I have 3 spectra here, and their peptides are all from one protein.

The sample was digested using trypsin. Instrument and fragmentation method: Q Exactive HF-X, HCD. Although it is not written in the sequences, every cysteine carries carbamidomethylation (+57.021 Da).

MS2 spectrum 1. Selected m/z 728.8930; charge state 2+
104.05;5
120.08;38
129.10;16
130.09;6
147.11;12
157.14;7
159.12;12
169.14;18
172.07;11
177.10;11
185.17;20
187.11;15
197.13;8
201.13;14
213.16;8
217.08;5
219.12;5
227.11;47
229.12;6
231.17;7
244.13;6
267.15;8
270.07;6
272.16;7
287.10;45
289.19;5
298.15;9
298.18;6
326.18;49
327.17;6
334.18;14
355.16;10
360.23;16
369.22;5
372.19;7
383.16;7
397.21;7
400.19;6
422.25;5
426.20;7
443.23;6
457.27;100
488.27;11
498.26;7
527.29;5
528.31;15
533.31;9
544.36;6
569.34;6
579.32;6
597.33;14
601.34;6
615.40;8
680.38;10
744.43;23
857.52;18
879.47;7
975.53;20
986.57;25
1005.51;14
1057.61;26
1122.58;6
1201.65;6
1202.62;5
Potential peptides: {"GNDLAEIEAAIAAAK": "99%"}
Peaks accounted for:
* 129.10 = y1-H2O
* 130.09 = y1-NH3
* 147.11 = y1
* 172.07 = b2
* 201.13 = y2-NH3
* 270.07 = b3-NH3
* 272.16 = y3-NH3
* 287.10 = b3
* 289.19 = y3
* 360.23 = y4
* 372.19 = a4
* 383.16 = b4-NH3
* 400.19 = b4
* 615.40 = y7
* 744.43 = y8
* 857.52 = y9
* 986.57 = y10
* 1057.61 = y11

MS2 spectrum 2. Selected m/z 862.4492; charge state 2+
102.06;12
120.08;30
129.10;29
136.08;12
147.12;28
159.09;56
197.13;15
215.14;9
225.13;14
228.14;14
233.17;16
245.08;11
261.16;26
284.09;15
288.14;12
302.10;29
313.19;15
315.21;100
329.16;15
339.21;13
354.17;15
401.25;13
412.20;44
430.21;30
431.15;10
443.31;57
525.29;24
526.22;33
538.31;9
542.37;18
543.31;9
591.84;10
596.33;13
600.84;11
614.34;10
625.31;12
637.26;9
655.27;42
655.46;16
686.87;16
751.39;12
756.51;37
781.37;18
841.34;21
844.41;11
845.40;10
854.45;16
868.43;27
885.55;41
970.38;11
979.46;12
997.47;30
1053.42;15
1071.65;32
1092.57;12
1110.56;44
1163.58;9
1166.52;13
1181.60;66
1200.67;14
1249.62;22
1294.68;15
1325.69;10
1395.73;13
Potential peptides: {"AAWTIALESQDHPTAL": "99%"}
Peaks accounted for:
* 102.06 = imm E
* 159.09 = imm W
* 329.16 = b3
* 401.25 = y4
* 412.20 = b4-H2O
* 430.21 = b4
* 525.29 = b5-H2O
* 538.31 = y5
* 596.33 = b6-H2O
* 614.34 = b6
* 868.43 = y8
* 979.46 = y9-H2O
* 997.47 = y9
* 1110.56 = y10
* 1163.58 = y11-H2O
* 1181.60 = y11
* 1294.68 = y12
* 1395.73 = y13

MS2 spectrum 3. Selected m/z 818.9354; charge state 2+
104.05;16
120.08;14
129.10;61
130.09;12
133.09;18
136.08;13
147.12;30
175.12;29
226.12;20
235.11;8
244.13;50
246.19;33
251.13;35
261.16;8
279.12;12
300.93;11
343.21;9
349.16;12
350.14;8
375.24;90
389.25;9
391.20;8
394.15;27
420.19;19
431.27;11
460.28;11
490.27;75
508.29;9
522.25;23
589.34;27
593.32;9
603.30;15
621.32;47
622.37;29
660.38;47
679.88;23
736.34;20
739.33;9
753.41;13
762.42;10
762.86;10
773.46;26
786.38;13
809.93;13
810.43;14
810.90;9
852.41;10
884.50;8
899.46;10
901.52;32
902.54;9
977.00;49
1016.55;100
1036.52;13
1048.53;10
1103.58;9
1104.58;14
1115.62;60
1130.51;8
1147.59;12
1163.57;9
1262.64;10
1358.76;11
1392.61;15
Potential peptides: {"MFDKVDQLAVN[+0.9840]SIR": "99%"}
Peaks accounted for:
* 104.05 = imm M
* 120.08 = imm F
* 175.12 = y1
* 244.13 = DK internal
* 251.13 = a2
* 279.12 = b2
* 343.21 = DKV internal
* 375.24 = y3
* 391.20 = FDK internal
* 394.15 = b3
* 490.27 = y4
* 522.25 = b4
* 589.34 = y5
* 593.32 = a5
* 603.30 = b5-H2O
* 621.32 = b5
* 622.37 = y11++
* 660.38 = y6
* 679.88 = y12++
* 736.34 = b6
* 753.41 = y13++
* 773.46 = y7
* 809.93 = prec-H2O++
* 810.43 = prec-NH3++
* 884.50 = y8-NH3
* 901.52 = y8
* 1016.55 = y9
* 1048.53 = b9
* 1115.62 = y10
* 1147.59 = b10
* 1262.64 = b11
* 1358.76 = y12

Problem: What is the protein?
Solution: Transketolase (tkt, A0A1D2K664, Brochothrix thermosphacta).

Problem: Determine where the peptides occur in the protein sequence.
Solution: MFDKVDQLAVNSIR (1-14), GNDLAEIEAAIAAAK (220-234), AAWTIALESQDHPTAL (500-515).

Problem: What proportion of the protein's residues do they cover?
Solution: They cover 7% of the protein, 45 of its 663 residues.